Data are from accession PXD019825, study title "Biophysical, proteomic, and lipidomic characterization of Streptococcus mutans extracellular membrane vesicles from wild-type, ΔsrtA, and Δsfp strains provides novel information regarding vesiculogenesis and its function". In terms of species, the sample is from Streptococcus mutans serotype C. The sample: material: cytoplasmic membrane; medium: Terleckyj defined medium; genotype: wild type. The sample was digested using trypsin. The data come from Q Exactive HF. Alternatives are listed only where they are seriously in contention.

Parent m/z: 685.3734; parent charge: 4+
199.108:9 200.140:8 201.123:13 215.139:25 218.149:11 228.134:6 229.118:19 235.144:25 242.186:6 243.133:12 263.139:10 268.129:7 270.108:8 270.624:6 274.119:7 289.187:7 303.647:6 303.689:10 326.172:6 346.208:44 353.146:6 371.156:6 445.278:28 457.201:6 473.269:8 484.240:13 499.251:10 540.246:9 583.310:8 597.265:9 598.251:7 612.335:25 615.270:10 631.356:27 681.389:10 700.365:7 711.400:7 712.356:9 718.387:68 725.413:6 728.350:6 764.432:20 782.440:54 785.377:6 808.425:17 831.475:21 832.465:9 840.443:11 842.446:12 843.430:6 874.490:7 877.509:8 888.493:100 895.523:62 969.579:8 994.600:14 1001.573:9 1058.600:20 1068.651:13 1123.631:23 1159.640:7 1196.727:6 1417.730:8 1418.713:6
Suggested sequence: GLIKPGDTIVEPTSGNTGIGLSWVGAAK
Reliability: near certain, 99%
Modifications: none
Chemical formula: C122H200N32O39
Calculated mass: 2737.4650 Da
Explained intensity: 71%
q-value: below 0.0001
Protein's organism: Streptococcus mutans
Neutral mass: 2737.464 Da
Marked peaks: y2 (218.15), y3 (289.19), y4 (346.21), y5 (445.28), y6 (631.36), y7 (718.39), y8 (831.48), y9 (888.49), y10 (1001.57), y11 (1058.60), y12 (1159.64), y15 (1417.73), y17++ (808.43), b7 (681.39), b8 (782.44), b9 (895.52), b10 (994.60), b11 (1123.63), y2-H2O (200.14), y2-NH3 (201.12), b8-H2O (764.43), b9-H2O (877.51), int PT (199.11), int TI (215.14), int GIG (228.13), int VE (229.12), int IK (242.19), int PGD (270.11), int SW (274.12), int VEP (326.17), int PGDT (371.16), int PTSGN (457.20), int PGDTI (484.24), int PGDTIV (583.31)